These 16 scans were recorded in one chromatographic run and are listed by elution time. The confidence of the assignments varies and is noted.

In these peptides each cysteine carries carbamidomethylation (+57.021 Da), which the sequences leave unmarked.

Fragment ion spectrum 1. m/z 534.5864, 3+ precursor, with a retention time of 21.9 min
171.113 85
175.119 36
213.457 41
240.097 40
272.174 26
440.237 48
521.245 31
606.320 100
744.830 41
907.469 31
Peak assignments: 175.119 -> y1 | 440.237 -> y4 | 521.245 -> y10++ | 744.830 -> y15++ | 171.113 -> b2
Proposed sequence: IGAGFDGRDGTDGHAR
ID confidence: fairly confident
Backbone bonds with an ion: 5 of 15; Residues whose order the peaks leave open: A3-D6, G7-D12, G13-A15

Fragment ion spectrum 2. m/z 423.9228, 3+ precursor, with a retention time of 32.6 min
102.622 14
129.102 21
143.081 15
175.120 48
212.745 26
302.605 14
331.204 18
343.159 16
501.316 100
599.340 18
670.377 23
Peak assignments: 175.120 -> y1 | 143.081 -> b2 | 670.377 -> b7
Proposed sequence: AAVLESVGGVVLR
ID confidence: fairly confident
Backbone bonds with an ion: 3 of 12; Residues whose order the peaks leave open: V3-V7, G8-L12

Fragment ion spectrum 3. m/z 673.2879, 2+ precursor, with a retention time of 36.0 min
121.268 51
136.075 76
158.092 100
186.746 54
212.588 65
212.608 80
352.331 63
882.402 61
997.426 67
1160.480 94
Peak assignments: 882.402 -> y8 | 997.426 -> y9 | 1160.480 -> y10 | 158.092 -> a2 | 136.075 -> immonium Y
Proposed sequence: NAYDAGDYETAR
ID confidence: fairly confident
Backbone bonds with an ion: 3 of 11; Protein: Uncharacterized protein (NMQ05_03870, A0ACD4B8X1); Residues whose order the peaks leave open: N1-A2, A5-R12

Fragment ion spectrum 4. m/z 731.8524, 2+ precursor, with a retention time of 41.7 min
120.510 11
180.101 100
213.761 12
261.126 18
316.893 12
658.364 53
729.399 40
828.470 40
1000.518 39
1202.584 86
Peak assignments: 658.364 -> y7 | 729.399 -> y8 | 828.470 -> y9 | 1000.518 -> y11 | 1202.584 -> y13 | 261.126 -> b2
Proposed sequence: LM[+15.9949]SDGDVAGGINAAR
ID confidence: fairly confident
Backbone bonds with an ion: 5 of 14; Residues whose order the peaks leave open: L1-M2, S3-D4, G5-D6, G9-R15

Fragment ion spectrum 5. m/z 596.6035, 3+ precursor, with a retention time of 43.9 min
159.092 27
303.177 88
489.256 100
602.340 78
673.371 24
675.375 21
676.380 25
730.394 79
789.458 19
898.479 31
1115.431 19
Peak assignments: 303.177 -> y3 | 489.256 -> y4 | 602.340 -> y5 | 673.371 -> y6 | 730.394 -> y7 | 1115.431 -> b11 | 159.092 -> immonium W
Proposed sequence: SDSTHEGTNEGALWGAR
ID confidence: fairly confident
Backbone bonds with an ion: 5 of 16; Protein: Argininosuccinate lyase (argH, A0AAD3X464); Residues whose order the peaks leave open: S1-E10, G15-R17

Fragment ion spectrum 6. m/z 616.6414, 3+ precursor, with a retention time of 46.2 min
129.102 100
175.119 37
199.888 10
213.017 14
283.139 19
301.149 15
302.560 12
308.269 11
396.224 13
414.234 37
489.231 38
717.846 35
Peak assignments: 175.119 -> y1 | 489.231 -> y8++ | 717.846 -> y13++ | 301.149 -> b3 | 414.234 -> b4 | 283.139 -> b3-H2O | 396.224 -> b4-H2O
Proposed sequence: DGKITGIADIRDESSDR
ID confidence: fairly confident
Backbone bonds with an ion: 4 of 16; Protein: DNA gyrase subunit A (gyrA, A0ACD4B600); Residues whose order the peaks leave open: D1-K3, T5-D9, I10-D16

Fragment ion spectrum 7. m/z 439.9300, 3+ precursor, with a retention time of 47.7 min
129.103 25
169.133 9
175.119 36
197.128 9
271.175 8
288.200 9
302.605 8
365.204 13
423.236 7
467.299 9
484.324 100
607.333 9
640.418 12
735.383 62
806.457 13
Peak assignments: 175.119 -> y1 | 288.200 -> y2 | 484.324 -> y4 | 640.418 -> y6 | 365.204 -> b3 | 607.333 -> b5 | 735.383 -> b7 | 271.175 -> y2-NH3 | 467.299 -> y4-NH3 | 169.133 -> int. VP-CO | 197.128 -> int. VP
Proposed sequence: RHAIEAGVPVLR
ID confidence: confident
Backbone bonds with an ion: 7 of 11; Residues whose order the peaks leave open: R1-A3, I4-E5, P9-V10

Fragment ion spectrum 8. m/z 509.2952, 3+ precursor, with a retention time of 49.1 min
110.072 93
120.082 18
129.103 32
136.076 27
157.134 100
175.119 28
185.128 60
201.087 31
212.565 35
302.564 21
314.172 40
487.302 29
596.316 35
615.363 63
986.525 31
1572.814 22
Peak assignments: 175.119 -> y1 | 487.302 -> y5 | 615.363 -> y6 | 986.525 -> y9 | 185.128 -> b2 | 314.172 -> b3 | 157.134 -> a2 | 201.087 -> int. AE
Proposed sequence: IAELIDQKQGLAAR
ID confidence: fairly confident
Backbone bonds with an ion: 6 of 13; Residues whose order the peaks leave open: I1-A2, D6-K8, G10-A13

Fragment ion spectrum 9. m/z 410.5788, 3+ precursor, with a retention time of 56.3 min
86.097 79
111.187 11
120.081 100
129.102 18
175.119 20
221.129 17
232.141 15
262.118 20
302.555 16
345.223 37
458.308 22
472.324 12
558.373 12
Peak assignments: 175.119 -> y1 | 232.141 -> y2 | 345.223 -> y3 | 458.308 -> y4 | 86.097 -> immonium L/I
Proposed sequence: LKNLTSDLIGR
ID confidence: fairly confident
Backbone bonds with an ion: 4 of 10; Residues whose order the peaks leave open: L1-D7

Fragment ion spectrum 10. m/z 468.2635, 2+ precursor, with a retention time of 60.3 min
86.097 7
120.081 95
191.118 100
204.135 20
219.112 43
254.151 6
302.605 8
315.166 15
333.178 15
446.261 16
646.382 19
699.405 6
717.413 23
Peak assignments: 204.135 -> y2 | 333.178 -> y3 | 446.261 -> y4 | 646.382 -> y6 | 717.413 -> y7 | 219.112 -> b2 | 315.166 -> y3-H2O | 699.405 -> y7-H2O | 191.118 -> a2 | 86.097 -> immonium L/I | 120.081 -> immonium F
Proposed sequence: AFASIIEGK
ID confidence: confident
Backbone bonds with an ion: 5 of 8; Protein: 3-isopropylmalate dehydratase large subunit (leuC, A0ACD4B1P6); Residues whose order the peaks leave open: A1-F2, S4-I5, G8-K9

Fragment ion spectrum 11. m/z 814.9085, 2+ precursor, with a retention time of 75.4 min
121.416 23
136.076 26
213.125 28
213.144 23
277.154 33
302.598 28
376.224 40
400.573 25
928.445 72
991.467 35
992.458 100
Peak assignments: 991.467 -> y10 | 277.154 -> b2 | 376.224 -> b3 | 136.076 -> immonium Y
Proposed sequence: YLVYVPGGSM[+15.9949]NGISR
ID confidence: tentative

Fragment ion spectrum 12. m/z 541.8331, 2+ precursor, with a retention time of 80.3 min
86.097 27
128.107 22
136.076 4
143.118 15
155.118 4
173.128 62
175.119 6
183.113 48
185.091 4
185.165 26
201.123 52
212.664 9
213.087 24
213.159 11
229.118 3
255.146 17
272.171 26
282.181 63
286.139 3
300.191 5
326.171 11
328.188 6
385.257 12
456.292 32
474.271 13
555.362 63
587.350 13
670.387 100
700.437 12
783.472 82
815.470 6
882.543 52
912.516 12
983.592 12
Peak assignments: 175.119 -> y1 | 272.171 -> y2 | 385.257 -> y3 | 456.292 -> y4 | 555.362 -> y5 | 670.387 -> y6 | 783.472 -> y7 | 882.543 -> y8 | 983.592 -> y9 | 201.123 -> b2 | 300.191 -> b3 | 255.146 -> y2-NH3 | 183.113 -> b2-H2O | 282.181 -> b3-H2O | 173.128 -> a2 | 185.165 -> int. VI-CO | 213.159 -> int. VI | 229.118 -> int. ID | 286.139 -> int. DVA | 328.188 -> int. VID | 86.097 -> immonium L/I
Proposed sequence: VTVIDVALPR
ID confidence: confident
Backbone bonds with an ion: 9 of 9; Residues whose order the peaks leave open: none

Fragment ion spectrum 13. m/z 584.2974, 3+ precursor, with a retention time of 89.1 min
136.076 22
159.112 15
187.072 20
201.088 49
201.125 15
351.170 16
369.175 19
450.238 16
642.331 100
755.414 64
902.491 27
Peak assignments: 642.331 -> y6 | 755.414 -> y7 | 902.491 -> y8 | 187.072 -> b2 | 369.175 -> b4-H2O | 201.088 -> int. AE | 201.125 -> int. LS | 136.076 -> immonium Y
Proposed sequence: EGLSVAEYFIATHGTR
ID confidence: fairly confident
Backbone bonds with an ion: 4 of 15; Protein: DNA-directed RNA polymerase subunit beta' (rpoC, A0AAJ5VCT3); Residues whose order the peaks leave open: E1-G2, L3-Y8, A11-R16

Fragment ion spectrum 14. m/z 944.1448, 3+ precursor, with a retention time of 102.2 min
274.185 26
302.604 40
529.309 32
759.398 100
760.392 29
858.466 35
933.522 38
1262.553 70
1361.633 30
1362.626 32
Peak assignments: 274.185 -> y2 | 759.398 -> y7 | 858.466 -> y8 | 1361.633 -> y12 | 1362.626 -> y12 13C
Proposed sequence: ATTIASGAVIGPDTTLVDCEVGEDAIVR
ID confidence: tentative

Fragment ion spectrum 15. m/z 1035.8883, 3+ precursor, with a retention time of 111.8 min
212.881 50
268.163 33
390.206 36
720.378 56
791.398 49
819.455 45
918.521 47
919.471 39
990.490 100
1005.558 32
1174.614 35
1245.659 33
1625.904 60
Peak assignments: 390.206 -> y3 | 791.398 -> y8 | 919.471 -> y9 | 990.490 -> y10 | 1174.614 -> y12 | 1245.659 -> y13 | 1625.904 -> y17 | 720.378 -> b7 | 819.455 -> b8 | 918.521 -> b9 | 1005.558 -> b10
Proposed sequence: NHANVAIVVSPQSYPGIIAALAQGGTSVSQR
ID confidence: fairly confident
Backbone bonds with an ion: 11 of 30; Protein: Bifunctional phosphoribosylaminoimidazolecarboxamide formyltransferase/IMP cyclohydrolase (purH, A0ACD4B8Z2); Residues whose order the peaks leave open: N1-I7, P11-Y14, P15-I18, A20-L21, G24-V28, S29-R31

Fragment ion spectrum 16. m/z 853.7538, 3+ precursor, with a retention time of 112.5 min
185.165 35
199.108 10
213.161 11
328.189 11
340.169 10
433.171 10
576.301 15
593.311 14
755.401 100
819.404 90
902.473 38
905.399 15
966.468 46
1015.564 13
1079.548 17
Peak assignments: 593.311 -> y5 | 819.404 -> y7 | 966.468 -> y8 | 1079.548 -> y9 | 213.161 -> b2 | 328.189 -> b3 | 576.301 -> b5 | 755.401 -> y7-CH4SO | 902.473 -> y8-CH4SO | 1015.564 -> y9-CH4SO | 185.165 -> a2 | 199.108 -> int. TP | 433.171 -> int. PGYD
Proposed sequence: LVDFTPGYDTNSAVLFPETVAM[+15.9949]R
ID confidence: fairly confident
Backbone bonds with an ion: 7 of 22; Residues whose order the peaks leave open: L1-V2, F4-T5, P6-V14, P17-E18, T19-R23

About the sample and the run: Source species: Microbacterium sp. Proteins separated briefly by SDS-PAGE, excised as polyacrylamide bands, trypsin-digested; peptides analysed by nanoLC-MS/MS on a Q Exactive HF with a 180-min gradient. Protein digestion was performed with trypsin. Measured on Q Exactive HF.